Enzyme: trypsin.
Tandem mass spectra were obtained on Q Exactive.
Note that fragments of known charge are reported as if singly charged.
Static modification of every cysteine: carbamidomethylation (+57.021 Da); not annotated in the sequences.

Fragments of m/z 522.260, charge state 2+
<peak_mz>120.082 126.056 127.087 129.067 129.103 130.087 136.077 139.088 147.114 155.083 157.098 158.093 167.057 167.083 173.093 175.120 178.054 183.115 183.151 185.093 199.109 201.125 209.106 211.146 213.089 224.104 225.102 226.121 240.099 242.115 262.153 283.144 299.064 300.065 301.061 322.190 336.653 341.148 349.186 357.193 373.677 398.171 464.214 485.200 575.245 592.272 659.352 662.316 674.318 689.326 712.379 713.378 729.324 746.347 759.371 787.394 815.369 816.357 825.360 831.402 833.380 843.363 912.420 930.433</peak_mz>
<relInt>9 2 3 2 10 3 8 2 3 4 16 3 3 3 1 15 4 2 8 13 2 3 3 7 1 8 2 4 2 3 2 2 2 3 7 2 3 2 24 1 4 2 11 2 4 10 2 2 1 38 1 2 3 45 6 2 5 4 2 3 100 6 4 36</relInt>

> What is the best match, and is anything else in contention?
- LPSGPQDSSR, near certain, 99%

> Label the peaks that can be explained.
175.120: y1, 262.153: y2, 349.186: y3, 464.214: y4, 592.272: y5, 689.326: y6, 746.347: y7, 373.677: y7^2+, 833.380: y8, 930.433: y9, 211.146: b2, 158.093: y1-NH3, 575.245: y5-NH3, 336.653: y6-NH3^2+, 729.324: y7-NH3, 815.369: y8-H2O, 816.357: y8-NH3, 912.420: y9-H2O, 183.151: a2, 127.087: internal GP-CO, 155.083: internal GP, 157.098: internal PS-CO, 167.083: internal PS-H2O, 185.093: internal PS, 224.104: internal PSG-H2O, 226.121: internal PQ, 242.115: internal PSG, 283.144: internal GPQ, 341.148: internal PQD, 398.171: internal GPQD

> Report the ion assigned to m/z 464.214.
m/z 464.214 is assigned as y4, that is, the last 4 residues (DSSR), charge 1+.

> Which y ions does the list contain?
y1, y2, y3, y4, y5, y6, y7, y8 and y9.

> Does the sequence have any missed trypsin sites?
None were missed.

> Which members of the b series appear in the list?
b2.